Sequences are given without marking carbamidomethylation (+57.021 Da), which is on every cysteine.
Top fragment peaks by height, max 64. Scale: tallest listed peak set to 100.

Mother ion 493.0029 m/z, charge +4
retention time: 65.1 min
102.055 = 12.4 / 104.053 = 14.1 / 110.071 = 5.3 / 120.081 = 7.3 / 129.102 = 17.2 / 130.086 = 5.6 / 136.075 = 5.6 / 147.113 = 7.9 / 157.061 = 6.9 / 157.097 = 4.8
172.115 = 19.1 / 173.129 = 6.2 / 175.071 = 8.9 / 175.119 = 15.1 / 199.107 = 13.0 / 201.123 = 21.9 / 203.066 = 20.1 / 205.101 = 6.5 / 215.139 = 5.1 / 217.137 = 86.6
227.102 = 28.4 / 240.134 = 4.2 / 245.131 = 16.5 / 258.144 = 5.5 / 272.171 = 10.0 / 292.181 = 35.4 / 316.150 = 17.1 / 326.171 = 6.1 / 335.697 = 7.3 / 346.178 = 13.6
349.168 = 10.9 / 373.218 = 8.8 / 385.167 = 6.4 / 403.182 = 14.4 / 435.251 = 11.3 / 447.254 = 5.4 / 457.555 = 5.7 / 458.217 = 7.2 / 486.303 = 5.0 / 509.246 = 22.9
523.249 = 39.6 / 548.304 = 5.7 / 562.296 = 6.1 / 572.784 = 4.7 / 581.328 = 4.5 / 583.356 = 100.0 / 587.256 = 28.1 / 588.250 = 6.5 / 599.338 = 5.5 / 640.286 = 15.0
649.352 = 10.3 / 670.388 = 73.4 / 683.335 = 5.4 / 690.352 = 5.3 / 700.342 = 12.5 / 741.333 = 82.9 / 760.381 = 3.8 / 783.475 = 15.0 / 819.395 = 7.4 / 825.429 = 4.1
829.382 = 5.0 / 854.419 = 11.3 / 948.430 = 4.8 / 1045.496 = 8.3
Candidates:
1. EKELVPEVPEEQGSKDR, probability 90%
Modified residues: none; Chemical formula: C83H137N23O32; Calculated mass: 1967.9800 Da; Precursor error: +1.3 ppm; Matched intensity: 14%; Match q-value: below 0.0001; Protein match: Microtubule-associated protein 1A (MAP1A, P78559); Residues: 592-608
Peak labels: [(102.055, "a1"), (175.119, "y1"), (240.134, "b2-H2O"), (258.144, "b2"), (349.168, "y9+++"), (457.555, "y12+++"), (523.249, "y9++"), (562.296, "y5"), (572.784, "y10++"), (581.328, "b5-H2O"), (599.338, "b5"), (690.352, "y6"), (819.395, "y7"), (825.429, "b7"), (948.430, "y8"), (1045.496, "y9")]
Apparently also in the isolation window: SDISPLTPR (2+), giving b2 203.066, y2 272.171, b3 316.150, y3 373.218, b4 403.182, y4 486.303, y5 583.356, y6 670.388, y7 783.475

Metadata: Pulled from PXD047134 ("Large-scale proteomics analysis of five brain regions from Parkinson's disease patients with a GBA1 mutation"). Taxonomy: Homo sapiens. The sample: material: brain tissue; clinical group: idiopathic Parkinson's disease. Peptides were produced with trypsin as the protease. Mass spectrometer: Q Exactive HF. Fragmentation method: HCD.